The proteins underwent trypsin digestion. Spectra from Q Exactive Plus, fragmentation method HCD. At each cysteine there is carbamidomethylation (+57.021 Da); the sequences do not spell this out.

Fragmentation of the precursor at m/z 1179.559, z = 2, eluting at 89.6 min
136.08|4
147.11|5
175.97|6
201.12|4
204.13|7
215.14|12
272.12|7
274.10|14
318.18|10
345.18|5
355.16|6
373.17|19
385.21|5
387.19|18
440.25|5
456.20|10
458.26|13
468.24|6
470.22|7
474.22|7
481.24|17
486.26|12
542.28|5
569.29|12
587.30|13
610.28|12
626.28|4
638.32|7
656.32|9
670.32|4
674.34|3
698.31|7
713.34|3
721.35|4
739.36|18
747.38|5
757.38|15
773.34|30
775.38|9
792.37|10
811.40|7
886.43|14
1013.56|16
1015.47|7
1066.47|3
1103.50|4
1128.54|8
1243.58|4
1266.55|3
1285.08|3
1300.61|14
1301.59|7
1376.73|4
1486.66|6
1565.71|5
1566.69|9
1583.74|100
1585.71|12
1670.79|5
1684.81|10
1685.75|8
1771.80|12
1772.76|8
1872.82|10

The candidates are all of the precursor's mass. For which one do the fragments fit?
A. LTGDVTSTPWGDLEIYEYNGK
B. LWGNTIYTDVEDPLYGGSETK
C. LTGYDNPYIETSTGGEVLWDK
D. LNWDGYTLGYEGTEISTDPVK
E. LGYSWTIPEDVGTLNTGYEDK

Answer: A, LTGDVTSTPWGDLEIYEYNGK. b and y ion matches: 22 for A, 1 for B, 2 for C, 2 for D and 1 for E.

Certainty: 0.99
Fragment annotation: 136.08 is immonium Y, 147.11 is y1, 201.12 is int(VT), 204.13 is y2, 215.14 is b2, 272.12 is int(GDV), 274.10 is int(TGD), 318.18 is y3, 373.17 is int(TGDV), 387.19 is b4, 468.24 is b5-H2O, 481.24 is y4, 486.26 is b5, 569.29 is b6-H2O, 587.30 is b6, 610.28 is y5, 656.32 is b7-H2O, 674.34 is b7, 698.31 is int(PWGDLE), 757.38 is b8-H2O, 773.34 is y6, 775.38 is b8, 792.37 is y13²⁺, 886.43 is y7, 1015.47 is y8, 1128.54 is y9, 1243.58 is y10, 1300.61 is y11, 1486.66 is y12, 1565.71 is y13-H2O, 1566.69 is y13-NH3, 1583.74 is y13, 1684.81 is y14, 1771.80 is y15